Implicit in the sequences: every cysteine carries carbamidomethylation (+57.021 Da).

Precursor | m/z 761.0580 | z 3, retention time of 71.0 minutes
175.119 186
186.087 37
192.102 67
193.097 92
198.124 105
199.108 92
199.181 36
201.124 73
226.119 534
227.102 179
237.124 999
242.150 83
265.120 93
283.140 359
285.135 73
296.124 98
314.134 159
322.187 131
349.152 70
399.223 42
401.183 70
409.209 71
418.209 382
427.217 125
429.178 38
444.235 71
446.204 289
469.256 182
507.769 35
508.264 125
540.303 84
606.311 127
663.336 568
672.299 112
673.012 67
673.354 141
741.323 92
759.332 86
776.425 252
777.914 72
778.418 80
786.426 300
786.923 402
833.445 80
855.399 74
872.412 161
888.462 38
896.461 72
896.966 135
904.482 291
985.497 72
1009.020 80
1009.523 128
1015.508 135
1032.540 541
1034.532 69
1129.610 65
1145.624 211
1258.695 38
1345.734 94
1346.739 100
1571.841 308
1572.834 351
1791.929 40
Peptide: TYPQGYPESLIQQLGHFFR (99%)
Elemental formula: C107H153N27O29
Intensity explained: 83%
Backbone bonds with an ion: 14 of 18
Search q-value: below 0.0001
Measured neutral mass: 2280.152 Da
Order taken from the database: T1-Y2, P3-Q4, G5-Y6, P7-E8
Matched peaks:
y_1: 175.119
internal-QG: 186.087
internal-PQ-CO: 198.124
internal-PE-CO: 199.108
internal-SL: 201.124
internal-PQ: 226.119
internal-PE: 227.102
a_2: 237.124
internal-IQ: 242.150
b_2: 265.120
internal-PQG: 283.140
internal-HF: 285.135
internal-PES-H2O: 296.124
internal-PES: 314.134
y_2: 322.187
internal-QGY: 349.152
internal-PESL: 427.217
y_7-NH3^2: 444.235
internal-YPQG: 446.204
y_3: 469.256
y_8-NH3^2: 508.264
internal-PESLI: 540.303
y_4: 606.311
y_5: 663.336
internal-PQGYPE: 672.299
y_17^3: 673.012
y_6: 776.425
y_13-NH3^2: 777.914
y_13-NH3^2+i: 778.418
y_13^2: 786.426
y_13^2+i: 786.923
y_15^2: 896.461
y_15^2+i: 896.966
y_7: 904.482
y_17^2: 1009.020
y_17^2+i: 1009.523
y_8-NH3: 1015.508
y_8: 1032.540
y_9: 1145.624
y_10: 1258.695
y_11: 1345.734
y_11+i: 1346.739
y_13: 1571.841
y_13+i: 1572.834
y_15: 1791.929

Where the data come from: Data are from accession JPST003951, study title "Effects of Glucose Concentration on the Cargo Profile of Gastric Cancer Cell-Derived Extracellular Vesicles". Sampled organism(s): Mus musculus. Cleavage enzyme: trypsin. What were the spectra measured on? Q Exactive.